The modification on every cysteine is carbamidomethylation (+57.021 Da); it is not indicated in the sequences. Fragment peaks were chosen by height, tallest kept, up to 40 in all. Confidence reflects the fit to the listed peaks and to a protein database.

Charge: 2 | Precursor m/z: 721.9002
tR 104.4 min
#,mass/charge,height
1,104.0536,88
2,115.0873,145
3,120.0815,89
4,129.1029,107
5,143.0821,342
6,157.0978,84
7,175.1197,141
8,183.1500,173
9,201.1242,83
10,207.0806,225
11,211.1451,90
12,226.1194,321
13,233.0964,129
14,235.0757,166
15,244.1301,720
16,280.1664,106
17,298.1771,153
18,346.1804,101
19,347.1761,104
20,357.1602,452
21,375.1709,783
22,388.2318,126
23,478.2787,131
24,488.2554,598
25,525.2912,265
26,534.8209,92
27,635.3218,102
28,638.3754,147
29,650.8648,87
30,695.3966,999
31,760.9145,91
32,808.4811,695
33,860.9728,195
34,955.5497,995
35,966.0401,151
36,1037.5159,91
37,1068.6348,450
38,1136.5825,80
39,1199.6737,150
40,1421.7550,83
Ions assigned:
175.1197 y1 +R
388.2318 y3 +NV
525.2912 y4 +H
638.3754 y5 +L
695.3966 y6 +G
808.4811 y7 +L
955.5497 y8 +F
478.2787 y8 2+
1068.6348 y9 +L
534.8209 y9 2+
1199.6737 y10 +M
650.8648 y11 2+ +T
143.0821 b1 +[+43.0058]-V
244.1301 b2 +T
375.1709 b3 +M
488.2554 b4 +L
635.3218 b5 +F
226.1194 b2-H2O
357.1602 b3-H2O
115.0873 a1
347.1761 a3
233.0964 int TM
346.1804 int TML
104.0536 imm(M)
120.0815 imm(F)
Candidates:
- [+43.0058]-VTMLFLGLHNVR, 0.99
Precursor error: -0.4 ppm; Explained intensity: 81%; Taxon: Homo sapiens; Neutral mass: 1441.786 Da

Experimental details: Sampled organism(s): Homo sapiens. Cleavage enzyme: trypsin. Spectra were acquired by HCD fragmentation.